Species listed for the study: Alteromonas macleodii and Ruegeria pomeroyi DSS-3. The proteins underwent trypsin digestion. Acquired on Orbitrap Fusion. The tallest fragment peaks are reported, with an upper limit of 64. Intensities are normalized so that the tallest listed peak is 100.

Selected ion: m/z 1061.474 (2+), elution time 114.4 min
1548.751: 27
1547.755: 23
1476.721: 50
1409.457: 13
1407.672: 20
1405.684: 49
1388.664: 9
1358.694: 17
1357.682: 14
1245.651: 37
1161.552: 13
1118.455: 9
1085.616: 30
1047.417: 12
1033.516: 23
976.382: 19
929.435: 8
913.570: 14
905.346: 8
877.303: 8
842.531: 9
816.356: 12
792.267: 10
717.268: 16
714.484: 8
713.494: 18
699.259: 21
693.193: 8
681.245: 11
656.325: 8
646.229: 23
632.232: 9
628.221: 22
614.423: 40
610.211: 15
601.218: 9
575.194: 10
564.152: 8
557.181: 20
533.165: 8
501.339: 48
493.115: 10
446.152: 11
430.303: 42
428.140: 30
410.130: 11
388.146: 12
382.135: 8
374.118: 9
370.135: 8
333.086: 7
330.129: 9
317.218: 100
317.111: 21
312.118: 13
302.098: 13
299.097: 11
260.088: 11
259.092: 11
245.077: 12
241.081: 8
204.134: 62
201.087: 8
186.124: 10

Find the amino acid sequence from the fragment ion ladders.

Neutral precursor mass: 2120.933 Da, from m/z 1061.474 at charge 2+.

y series from the C-terminal end, starting value H2O + H+ (19.018):
y2 204.134: +185.116 = a gap that could be G + K
y3 317.218: +113.084 = L/I
y4 430.303: +113.085 = L/I
y5 501.339: +71.036 = A
y6 614.423: +113.084 = L/I
y7 713.494: +99.071 = V
y8 842.531: +129.037 = E
y9 913.570: +71.039 = A
y11 1085.616: +172.046 = a gap that could be D + G
y12 1245.651: +160.035 = C(+57.02)
y13 1405.684: +160.033 = C(+57.02)
y14 1476.721: +71.037 = A
y15 1547.755: +71.034 = A
Beyond the last y ion, up to the whole peptide (MH+): 574.19 = a stretch of undetermined residues

b series, read from the N-terminus, beginning at a proton (1.007):
b? 317.111: +316.104 = a stretch of undetermined residues
b? 446.152: +129.041 = E
b? 575.194: +129.042 = E
b? 646.229: +71.035 = A
b? 717.268: +71.039 = A
b? 877.303: +160.035 = C(+57.02)
b? 1409.457: +532.154 = a stretch of undetermined residues

What the steps support is [316.104]EEAAC(+57.02)C(+57.02)[172.046]AEVLALL[185.116]; they leave the rest open. Read L as L or I.

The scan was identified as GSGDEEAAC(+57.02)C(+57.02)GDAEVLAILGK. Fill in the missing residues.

316.104: GSGD, 316.102 by calculation
172.046: GD, 172.048 by calculation
185.116: GK, 185.116 by calculation
Calculated mass 2120.935 Da; observed 2120.933 Da.

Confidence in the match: very strong, 99%
Explained peaks: 204.134 -> y2 +GK, 317.218 -> y3 +L, 430.303 -> y4 +I, 501.339 -> y5 +A, 614.423 -> y6 +L, 713.494 -> y7 +V, 842.531 -> y8 +E, 913.570 -> y9 +A, 1085.616 -> y11 +GD, 1245.651 -> y12 +C(+57.02), 1405.684 -> y13 +C(+57.02), 1476.721 -> y14 +A, 1547.755 -> y15 +A, 317.111 -> b4, 446.152 -> b5 +E, 575.194 -> b6 +E, 646.229 -> b7 +A, 717.268 -> b8 +A, 877.303 -> b9 +C(+57.02), 1409.457 -> b14, 186.124 -> y2-H2O, 1388.664 -> y13-NH3, 299.097 -> b4-H2O, 428.140 -> b5-H2O, 557.181 -> b6-H2O, 628.221 -> b7-H2O, 699.259 -> b8-H2O, 201.087 -> internal EA, 241.081 -> internal EE-H2O, 245.077 -> internal DE, 259.092 -> internal EE, 260.088 -> internal SGD, 302.098 -> internal GDE, 312.118 -> internal EEA-H2O, 330.129 -> internal EEA, 333.086 -> internal C(+57.02)GD, 374.118 -> internal DEE, 493.115 -> internal C(+57.02)C(+57.02)GD, 1548.751 -> y15 13C